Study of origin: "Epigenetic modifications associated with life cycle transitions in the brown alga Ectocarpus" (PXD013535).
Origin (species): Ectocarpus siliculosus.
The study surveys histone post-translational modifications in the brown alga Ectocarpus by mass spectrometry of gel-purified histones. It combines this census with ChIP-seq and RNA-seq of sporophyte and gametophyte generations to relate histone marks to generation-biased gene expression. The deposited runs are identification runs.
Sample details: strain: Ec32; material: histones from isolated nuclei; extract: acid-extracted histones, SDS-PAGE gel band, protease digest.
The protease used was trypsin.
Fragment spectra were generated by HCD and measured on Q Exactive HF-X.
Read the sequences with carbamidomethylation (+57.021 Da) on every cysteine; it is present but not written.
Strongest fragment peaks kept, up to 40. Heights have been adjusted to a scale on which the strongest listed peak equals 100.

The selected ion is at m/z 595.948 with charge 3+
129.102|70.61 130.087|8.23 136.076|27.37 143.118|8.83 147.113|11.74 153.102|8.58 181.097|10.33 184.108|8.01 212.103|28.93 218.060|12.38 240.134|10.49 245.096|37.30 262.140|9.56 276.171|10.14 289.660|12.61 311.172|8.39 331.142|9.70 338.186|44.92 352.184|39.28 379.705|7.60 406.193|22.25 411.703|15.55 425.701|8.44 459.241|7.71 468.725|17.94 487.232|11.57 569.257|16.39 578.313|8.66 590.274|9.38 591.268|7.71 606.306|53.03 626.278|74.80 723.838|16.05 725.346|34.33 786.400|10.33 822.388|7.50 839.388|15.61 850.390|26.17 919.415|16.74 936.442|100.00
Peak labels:
147.113 y1 +K
262.140 y2 +D
406.193 y4 +GS
569.257 y5 +Y
626.278 y6 +G
725.346 y7 +V
839.388 y8 +N
936.442 y9 +P
468.725 y9^2
276.171 b2 +FK
606.306 b5 +GCL
352.184 b6^2 +P
850.390 b7 +M(ox)
425.701 b7^2
129.102 y1-H2O
130.087 y1-NH3
919.415 y9-NH3
786.400 b7-CH4SO
578.313 a5
590.274 parent-NH3^3
184.108 internal PN-CO
212.103 internal PN
218.060 internal GC
245.096 internal PM(ox)
311.172 internal PNV
331.142 internal GCL
459.241 internal KGCL
136.076 imm. Y
Candidate peptides: {"FKGCLPM(ox)PNVGYGSDK": "99%"}
Monoisotopic mass: 1784.8226 Da; Explained intensity: 81%; Protein match: Ribosomal protein L32 (Esi_0082_0012, D8LTG6); Residues: 50-65; Taxon: Ectocarpus siliculosus; Precursor neutral mass: 1784.822 Da; Order not fixed by the main ion series: F1-K2, G3-L5, G13-S14